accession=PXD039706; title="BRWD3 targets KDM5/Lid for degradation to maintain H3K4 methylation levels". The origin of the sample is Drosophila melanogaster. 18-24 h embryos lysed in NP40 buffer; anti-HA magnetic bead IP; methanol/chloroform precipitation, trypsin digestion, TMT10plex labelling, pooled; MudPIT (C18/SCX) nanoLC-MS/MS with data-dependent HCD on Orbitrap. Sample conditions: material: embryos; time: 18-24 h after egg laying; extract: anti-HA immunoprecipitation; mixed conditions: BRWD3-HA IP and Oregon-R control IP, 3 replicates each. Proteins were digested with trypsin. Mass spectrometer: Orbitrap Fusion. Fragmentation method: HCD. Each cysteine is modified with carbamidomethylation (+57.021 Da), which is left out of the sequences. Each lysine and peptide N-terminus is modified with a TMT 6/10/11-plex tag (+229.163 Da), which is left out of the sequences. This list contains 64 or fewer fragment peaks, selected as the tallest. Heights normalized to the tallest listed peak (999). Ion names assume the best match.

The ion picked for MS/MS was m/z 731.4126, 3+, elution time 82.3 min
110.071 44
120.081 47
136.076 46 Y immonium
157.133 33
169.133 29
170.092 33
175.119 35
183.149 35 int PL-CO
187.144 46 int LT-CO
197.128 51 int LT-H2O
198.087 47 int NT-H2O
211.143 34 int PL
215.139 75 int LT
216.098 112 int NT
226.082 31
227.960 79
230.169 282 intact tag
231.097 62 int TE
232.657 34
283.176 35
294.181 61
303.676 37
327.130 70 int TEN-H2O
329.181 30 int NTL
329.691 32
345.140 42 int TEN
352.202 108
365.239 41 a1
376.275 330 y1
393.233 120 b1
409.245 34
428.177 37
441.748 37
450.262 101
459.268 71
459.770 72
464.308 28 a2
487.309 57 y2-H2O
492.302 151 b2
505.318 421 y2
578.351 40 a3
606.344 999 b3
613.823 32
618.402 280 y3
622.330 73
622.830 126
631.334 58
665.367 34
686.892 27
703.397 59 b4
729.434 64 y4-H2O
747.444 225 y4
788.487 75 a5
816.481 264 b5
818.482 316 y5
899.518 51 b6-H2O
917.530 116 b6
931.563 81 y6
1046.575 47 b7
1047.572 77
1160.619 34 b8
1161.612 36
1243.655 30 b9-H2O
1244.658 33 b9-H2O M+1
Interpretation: YVNPLTENTLAEIEK
Conf.: near certain, 99%
Modifications: only the fixed ones; Chemical formula: C93[13C]8H164N20[15N]2O31; Intensity explained: 77%; Bonds covered: 14 of 14; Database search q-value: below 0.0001; Order not shown by the fragments: none